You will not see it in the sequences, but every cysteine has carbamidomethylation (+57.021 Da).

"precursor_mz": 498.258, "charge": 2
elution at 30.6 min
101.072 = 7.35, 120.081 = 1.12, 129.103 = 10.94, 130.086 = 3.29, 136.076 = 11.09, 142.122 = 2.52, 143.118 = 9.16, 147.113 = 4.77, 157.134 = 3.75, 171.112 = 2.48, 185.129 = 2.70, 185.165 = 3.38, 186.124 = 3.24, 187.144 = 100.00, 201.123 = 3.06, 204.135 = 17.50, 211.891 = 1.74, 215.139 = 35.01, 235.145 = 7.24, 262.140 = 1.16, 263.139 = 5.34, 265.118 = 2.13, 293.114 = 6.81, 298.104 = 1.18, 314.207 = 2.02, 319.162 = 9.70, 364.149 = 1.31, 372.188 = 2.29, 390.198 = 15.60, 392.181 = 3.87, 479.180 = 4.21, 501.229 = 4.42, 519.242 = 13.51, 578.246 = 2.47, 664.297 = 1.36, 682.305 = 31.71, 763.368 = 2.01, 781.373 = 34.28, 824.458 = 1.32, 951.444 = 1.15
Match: TLVYEADGK
Assignment confidence: secure
Modified residues: none
Formula: C44H70N10O16
Intensity explained: 88%
Cleavages seen: 7 of 8
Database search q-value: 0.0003
Taxon: Clostridioides difficile
Order not fixed by the main ion series: T1-L2
Marked peaks:
101.072 = 7.35 [unassigned], 120.081 = 1.12 [unassigned], 129.103 = 10.94 [y1-H2O], 130.086 = 3.29 [y1-NH3], 136.076 = 11.09 [Y immonium], 142.122 = 2.52 [unassigned], 143.118 = 9.16 [unassigned], 147.113 = 4.77 [y1], 157.134 = 3.75 [unassigned], 171.112 = 2.48 [unassigned], 185.129 = 2.70 [unassigned], 185.165 = 3.38 [unassigned], 186.124 = 3.24 [y2-H2O], 187.144 = 100.00 [a2], 201.123 = 3.06 [unassigned], 204.135 = 17.50 [y2], 211.891 = 1.74 [unassigned], 215.139 = 35.01 [b2], 235.145 = 7.24 [int. VY-CO], 262.140 = 1.16 [unassigned], 263.139 = 5.34 [int. VY], 265.118 = 2.13 [int. YE-CO], 293.114 = 6.81 [int. YE], 298.104 = 1.18 [unassigned], 314.207 = 2.02 [b3], 319.162 = 9.70 [y3], 364.149 = 1.31 [int. YEA], 372.188 = 2.29 [y4-H2O], 390.198 = 15.60 [y4], 392.181 = 3.87 [int. VYE], 479.180 = 4.21 [int. YEAD], 501.229 = 4.42 [y5-H2O], 519.242 = 13.51 [y5], 578.246 = 2.47 [unassigned], 664.297 = 1.36 [y6-H2O], 682.305 = 31.71 [y6], 763.368 = 2.01 [y7-H2O], 781.373 = 34.28 [y7], 824.458 = 1.32 [unassigned], 951.444 = 1.15 [unassigned]

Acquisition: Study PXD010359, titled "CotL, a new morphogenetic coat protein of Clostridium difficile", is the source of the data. The sample derives from Clostridioides difficile 630. Sample conditions: strain: 630; material: spores; extract: total spore proteins, urea 8 M. Protease for the digest: trypsin. Acquisition details: instrument Q Exactive HF, fragmentation HCD.